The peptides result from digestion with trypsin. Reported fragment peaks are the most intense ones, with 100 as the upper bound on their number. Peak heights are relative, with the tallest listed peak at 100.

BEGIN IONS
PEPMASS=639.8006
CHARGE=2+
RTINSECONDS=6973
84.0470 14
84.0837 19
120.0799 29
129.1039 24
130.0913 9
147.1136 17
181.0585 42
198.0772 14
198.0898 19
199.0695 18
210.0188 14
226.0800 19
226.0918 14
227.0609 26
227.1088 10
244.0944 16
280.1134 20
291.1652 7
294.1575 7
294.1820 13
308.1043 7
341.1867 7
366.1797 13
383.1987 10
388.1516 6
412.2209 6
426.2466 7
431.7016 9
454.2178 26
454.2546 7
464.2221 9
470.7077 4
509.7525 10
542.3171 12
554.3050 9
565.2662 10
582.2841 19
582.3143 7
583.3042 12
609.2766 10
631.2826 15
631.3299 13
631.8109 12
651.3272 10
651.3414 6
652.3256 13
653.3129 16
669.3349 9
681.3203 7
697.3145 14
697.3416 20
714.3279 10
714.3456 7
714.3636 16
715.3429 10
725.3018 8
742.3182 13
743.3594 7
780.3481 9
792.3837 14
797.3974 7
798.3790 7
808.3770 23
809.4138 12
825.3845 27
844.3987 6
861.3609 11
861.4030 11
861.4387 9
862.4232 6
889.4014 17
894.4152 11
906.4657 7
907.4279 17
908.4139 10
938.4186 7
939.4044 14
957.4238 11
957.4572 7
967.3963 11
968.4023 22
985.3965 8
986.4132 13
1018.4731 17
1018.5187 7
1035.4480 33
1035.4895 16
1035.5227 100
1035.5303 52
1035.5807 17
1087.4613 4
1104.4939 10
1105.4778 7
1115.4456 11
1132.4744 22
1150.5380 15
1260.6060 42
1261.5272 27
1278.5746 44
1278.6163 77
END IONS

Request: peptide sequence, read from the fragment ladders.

Precursor m/z = 639.8006, charge = 2+, neutral mass = 1277.587 Da.

y ladder, starting at 19.018 for water plus a proton, read from the C-terminus:
y1 147.1136: +128.0958 = K
y2 294.1820: +147.0684 = F
y3 454.2178: +160.0358 = C(+57.02)
y4 582.2841: +128.0663 = Q
y5 653.3129: +71.0288 = A
y6 809.4138: +156.1009 = R
y8 1035.4895: +226.0757 = possibly E + P
Last y ion to whole peptide (MH+): 243.10 = possibly D + K, or D + Q, or E + N, or G + W

Start at 1.007 (a proton) and follow the b series from the N-terminus:
b2 244.0944: +243.0871 = possibly D + Q, or E + N, or G + W
b? 697.3145: +453.2201 = a gap, left open
b? 825.3845: +128.0700 = Q
b? 985.3965: +160.0120 = C(+57.02)
b? 1132.4744: +147.0779 = F
What remains between the final b ion and the whole peptide (MH+, less water)? 128.11 = K

Together the steps give <gap 243.0871><gap 226.0757>RAQC(+57.02)FK, with each open stretch written as its mass.

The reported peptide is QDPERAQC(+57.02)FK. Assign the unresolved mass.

- QD: calculated 243.086, observed 243.0871
- PE: calculated 226.095, observed 226.0757
The whole peptide comes to 1277.582 Da, against 1277.587 measured.

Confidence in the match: high, 99%
Fragment ions:
imm(E-H2O): 84.05
imm(K-NH3): 84.08
imm(F): 120.08
y1-H2O: 129.10
y1-NH3: 130.09
y1: 147.11
b2-H2O: 226.08
b2-NH3: 227.06
b2: 244.09
y2: 294.18
PER internal: 383.20
y3: 454.22
y8-NH3 2+: 509.75
y4-NH3: 565.27
y4: 582.28
b5-NH3: 609.28
precursor-NH3 2+: 631.28
y5: 653.31
a6: 669.33
b6: 697.31
y6-NH3: 792.38
a7: 797.40
b7-NH3: 808.38
y6: 809.41
b7: 825.38
y7: 938.42
a8: 957.42
b8-H2O: 967.40
b8-NH3: 968.40
b8: 985.40
y8-NH3: 1018.47
y8: 1035.49
a9: 1104.49
b9-NH3: 1115.45
b9: 1132.47
y9: 1150.54